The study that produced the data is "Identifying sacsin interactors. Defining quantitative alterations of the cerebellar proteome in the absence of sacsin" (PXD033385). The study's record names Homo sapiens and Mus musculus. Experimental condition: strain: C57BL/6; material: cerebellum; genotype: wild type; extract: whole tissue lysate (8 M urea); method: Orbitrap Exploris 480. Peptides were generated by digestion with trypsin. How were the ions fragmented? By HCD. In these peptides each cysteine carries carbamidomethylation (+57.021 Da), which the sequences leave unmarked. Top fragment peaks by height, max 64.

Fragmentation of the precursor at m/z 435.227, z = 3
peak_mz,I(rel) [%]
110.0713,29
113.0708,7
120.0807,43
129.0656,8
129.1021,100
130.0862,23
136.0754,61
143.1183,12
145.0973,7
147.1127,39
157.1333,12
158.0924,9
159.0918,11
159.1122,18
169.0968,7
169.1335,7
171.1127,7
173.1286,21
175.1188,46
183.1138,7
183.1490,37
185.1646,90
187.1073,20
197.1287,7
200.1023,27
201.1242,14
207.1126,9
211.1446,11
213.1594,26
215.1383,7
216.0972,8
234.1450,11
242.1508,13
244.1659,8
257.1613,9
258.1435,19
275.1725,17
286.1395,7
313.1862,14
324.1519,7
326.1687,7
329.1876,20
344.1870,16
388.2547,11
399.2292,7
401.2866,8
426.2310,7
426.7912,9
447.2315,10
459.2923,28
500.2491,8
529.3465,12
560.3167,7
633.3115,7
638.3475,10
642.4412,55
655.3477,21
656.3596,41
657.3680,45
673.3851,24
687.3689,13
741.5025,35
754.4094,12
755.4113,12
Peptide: VSQQGMDVALQK - 99%
Molecular formula: C54H94N16O19S | Neutral mass: 1302.659 Da
Identified fragments:
y1 147.1127
y2 275.1725
y3 388.2547
y4 459.2923
y6 673.3851
b2 187.1073
b5 500.2491
y1-H2O 129.1021
y1-NH3 130.0862
y2-H2O 257.1613
y2-NH3 258.1435
y6-NH3 656.3596
b2-H2O 169.0968
a2 159.1122
int DVA 286.1395
int ALQ 313.1862